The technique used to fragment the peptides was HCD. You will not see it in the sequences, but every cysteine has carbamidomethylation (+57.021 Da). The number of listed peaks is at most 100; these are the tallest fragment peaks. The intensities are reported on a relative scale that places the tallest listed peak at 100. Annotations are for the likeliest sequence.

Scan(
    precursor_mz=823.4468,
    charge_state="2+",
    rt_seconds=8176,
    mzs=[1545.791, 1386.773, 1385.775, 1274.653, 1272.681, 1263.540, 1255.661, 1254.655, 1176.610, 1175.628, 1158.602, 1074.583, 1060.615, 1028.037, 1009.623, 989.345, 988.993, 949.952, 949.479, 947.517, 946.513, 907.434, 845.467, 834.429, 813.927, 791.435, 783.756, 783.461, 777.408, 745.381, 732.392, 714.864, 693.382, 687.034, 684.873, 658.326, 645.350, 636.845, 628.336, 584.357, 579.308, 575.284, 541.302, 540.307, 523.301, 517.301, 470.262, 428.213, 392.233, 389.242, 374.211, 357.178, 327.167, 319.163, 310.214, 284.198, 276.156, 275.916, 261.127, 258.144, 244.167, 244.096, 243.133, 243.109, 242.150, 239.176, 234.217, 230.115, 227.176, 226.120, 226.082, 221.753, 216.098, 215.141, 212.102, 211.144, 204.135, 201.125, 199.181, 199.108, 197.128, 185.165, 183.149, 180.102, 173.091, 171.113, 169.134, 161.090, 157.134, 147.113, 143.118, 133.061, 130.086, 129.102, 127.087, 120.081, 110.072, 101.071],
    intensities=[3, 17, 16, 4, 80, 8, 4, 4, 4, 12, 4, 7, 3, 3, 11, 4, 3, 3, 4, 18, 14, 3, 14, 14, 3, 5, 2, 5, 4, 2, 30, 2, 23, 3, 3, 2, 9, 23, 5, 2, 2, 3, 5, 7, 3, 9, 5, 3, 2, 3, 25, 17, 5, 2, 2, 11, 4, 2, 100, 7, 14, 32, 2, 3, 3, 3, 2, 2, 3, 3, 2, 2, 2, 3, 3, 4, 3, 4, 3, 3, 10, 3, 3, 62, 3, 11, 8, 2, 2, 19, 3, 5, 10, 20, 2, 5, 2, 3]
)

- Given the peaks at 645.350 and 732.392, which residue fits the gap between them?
  The gap equals 87.042 and corresponds to serine (S), which has a residue mass of 87.032.

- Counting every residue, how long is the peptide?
  It has 15 residues.

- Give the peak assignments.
  147.113	y1 +K
276.156	y2 +E
389.242	y3 +I
517.301	y5 +GA
645.350	y6 +Q
732.392	y7 +S
845.467	y8 +I
946.513	y9 +T
1074.583	y10 +Q
1175.628	y11 +T
1272.681	y12 +P
636.845	y12^2
1385.775	y13 +L
693.382	y13^2
261.127	b2 +LM(ox)
374.211	b3 +L
129.102	y1-H2O
130.086	y1-NH3
258.144	y2-H2O
628.336	y6-NH3
1158.602	y11-NH3
579.308	y11-H2O^2
1254.655	y12-H2O
1255.661	y12-NH3
684.873	y13-NH3^2
197.128	b2-CH4SO
310.214	b3-CH4SO
171.113	PT-CO internal
183.149	LP-CO internal
199.108	PT internal
201.125	IS internal
211.144	LP internal
212.102	TQ-H2O internal
215.141	TI internal
216.098	SQ internal
230.115	TQ internal
242.150	GAI internal
243.133	IE internal
327.167	PTQ internal
428.213	PTQT internal
541.302	PTQTI internal
101.071	Imm-Q
1386.773	y13 iso1

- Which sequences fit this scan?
  LM(ox)LPTQTISQGAIEK (high, 99%)

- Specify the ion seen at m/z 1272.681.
  The signal at m/z 1272.681 is annotated y12: the last 12 residues (PTQTISQGAIEK), charge 1+.